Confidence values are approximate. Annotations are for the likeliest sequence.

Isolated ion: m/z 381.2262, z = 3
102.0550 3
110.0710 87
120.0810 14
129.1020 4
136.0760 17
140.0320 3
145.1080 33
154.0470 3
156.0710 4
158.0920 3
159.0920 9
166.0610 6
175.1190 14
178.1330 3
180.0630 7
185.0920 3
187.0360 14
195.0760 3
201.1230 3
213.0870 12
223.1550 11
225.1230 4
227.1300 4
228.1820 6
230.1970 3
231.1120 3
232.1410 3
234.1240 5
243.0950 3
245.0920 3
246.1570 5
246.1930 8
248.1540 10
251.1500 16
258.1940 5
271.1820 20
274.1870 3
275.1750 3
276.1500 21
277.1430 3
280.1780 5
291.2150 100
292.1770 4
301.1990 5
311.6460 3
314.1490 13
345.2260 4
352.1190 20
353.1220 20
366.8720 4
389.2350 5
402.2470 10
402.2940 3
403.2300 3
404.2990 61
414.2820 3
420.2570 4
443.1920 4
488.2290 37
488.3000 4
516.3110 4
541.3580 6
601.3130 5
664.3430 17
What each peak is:
291.2150	y1 +K[iTRAQ4plex]
404.2990	y2 +L
541.3580	y3 +H
271.1820	y3(2+)
276.1500	b1 +[iTRAQ4plex]-M
488.2290	b3 +PD
601.3130	b4 +L
274.1870	y1-NH3
248.1540	a1
185.0920	int PD-CO
213.0870	int PD
223.1550	int LH-CO
251.1500	int LH
110.0710	immonium H
145.1080	whole tag
Hits: {"[iTRAQ4plex]-MPDLHLK[iTRAQ4plex]": "98%"}
PTMs: an iTRAQ 4-plex tag on the N-terminus and an iTRAQ 4-plex tag on K7; Elemental formula: C46[13C]6H88N12[15N]2O12S; Theoretical neutral mass: 1140.6569 Da; Error: -0.1 ppm; Intensity explained: 59%; Taxon: Mus musculus; Neutral mass: 1140.657 Da; Order not shown by the fragments: P2-D3

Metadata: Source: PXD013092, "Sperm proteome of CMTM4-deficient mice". The specimen is from Mus musculus. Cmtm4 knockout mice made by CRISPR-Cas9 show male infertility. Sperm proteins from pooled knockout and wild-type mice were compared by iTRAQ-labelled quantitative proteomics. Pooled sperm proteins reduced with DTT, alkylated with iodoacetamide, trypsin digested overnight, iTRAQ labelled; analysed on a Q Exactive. Recorded for this sample: material: sperm; itraq mix: Cmtm4 knockout and wild type. Digestion enzyme: trypsin. For these measurements the instrument was Q Exactive.